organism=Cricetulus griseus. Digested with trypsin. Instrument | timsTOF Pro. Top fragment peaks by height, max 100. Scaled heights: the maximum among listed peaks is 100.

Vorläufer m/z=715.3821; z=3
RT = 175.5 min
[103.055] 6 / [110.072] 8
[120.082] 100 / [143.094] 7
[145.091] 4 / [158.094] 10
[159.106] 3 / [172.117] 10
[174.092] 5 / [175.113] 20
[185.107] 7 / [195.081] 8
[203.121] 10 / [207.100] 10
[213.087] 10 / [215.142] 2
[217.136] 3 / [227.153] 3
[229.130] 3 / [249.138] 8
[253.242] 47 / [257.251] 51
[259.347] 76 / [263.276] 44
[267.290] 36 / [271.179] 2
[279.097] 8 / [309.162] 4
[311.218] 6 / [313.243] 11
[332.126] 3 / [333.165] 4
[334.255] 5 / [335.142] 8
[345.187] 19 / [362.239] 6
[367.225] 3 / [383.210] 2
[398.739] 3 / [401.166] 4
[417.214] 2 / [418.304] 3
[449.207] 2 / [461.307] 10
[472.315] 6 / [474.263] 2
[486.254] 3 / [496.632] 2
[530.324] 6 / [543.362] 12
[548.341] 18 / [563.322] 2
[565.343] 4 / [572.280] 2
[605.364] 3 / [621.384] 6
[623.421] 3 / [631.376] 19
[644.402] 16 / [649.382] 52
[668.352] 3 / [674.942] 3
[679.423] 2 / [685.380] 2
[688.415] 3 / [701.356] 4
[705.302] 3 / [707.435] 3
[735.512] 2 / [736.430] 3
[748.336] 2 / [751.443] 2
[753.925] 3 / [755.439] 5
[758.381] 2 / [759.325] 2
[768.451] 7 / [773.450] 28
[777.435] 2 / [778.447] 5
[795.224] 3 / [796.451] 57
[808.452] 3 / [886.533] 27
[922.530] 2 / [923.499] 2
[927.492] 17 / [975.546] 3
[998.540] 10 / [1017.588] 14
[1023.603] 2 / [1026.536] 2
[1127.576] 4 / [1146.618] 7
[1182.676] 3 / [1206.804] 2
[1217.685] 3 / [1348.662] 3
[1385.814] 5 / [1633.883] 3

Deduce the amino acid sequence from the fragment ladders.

The 3+ precursor ion, m/z 715.3821, has neutral mass 2143.124 Da.

y series, read from the C-terminus, beginning at water plus a proton (19.018):
y 472.315: +453.297 = unidentified residues
y 543.362: +71.047 = A
y 644.402: +101.040 = T
y 773.450: +129.048 = E
y 886.533: +113.083 = L/I
y 1017.588: +131.055 = M
y 1146.618: +129.030 = E
What remains between the final y ion and the whole peptide (MH+)? 997.51 = unidentified residues

b ladder, read from the N-terminal end, beginning with a proton (1.007):
b1 362.239: +361.232 = G with the terminal +304.21
b2 461.307: +99.068 = V
b3 548.341: +87.034 = S
b4 649.382: +101.041 = T
b5 796.451: +147.069 = F
b6 927.492: +131.041 = M
b7 998.540: +71.048 = A
b8 1127.576: +129.036 = E

Combined: (tmtpro)-GVSTFMAEMLETA[453.297 Da]. These steps give only the mass of each gap. I and L are not distinguished.

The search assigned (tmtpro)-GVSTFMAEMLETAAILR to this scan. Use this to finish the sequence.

AILR accounts for the 453.297 gap (calc. 453.306).
The peptide's calculated mass is 2143.134 Da.

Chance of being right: 0.99
Peak identities: 120.082 is imm F, 158.094 is y1-17, 271.179 is y2-17, 332.126 is internal-MAE, 362.239 is b1, 461.307 is b2, 472.315 is y4, 530.324 is b3-18, 543.362 is y5, 548.341 is b3, 631.376 is b4-18, 644.402 is y6, 649.382 is b4, 755.439 is y7-18, 773.450 is y7, 778.447 is b5-18, 796.451 is b5, 886.533 is y8, 927.492 is b6, 998.540 is b7, 1017.588 is y9, 1127.576 is b8, 1146.618 is y10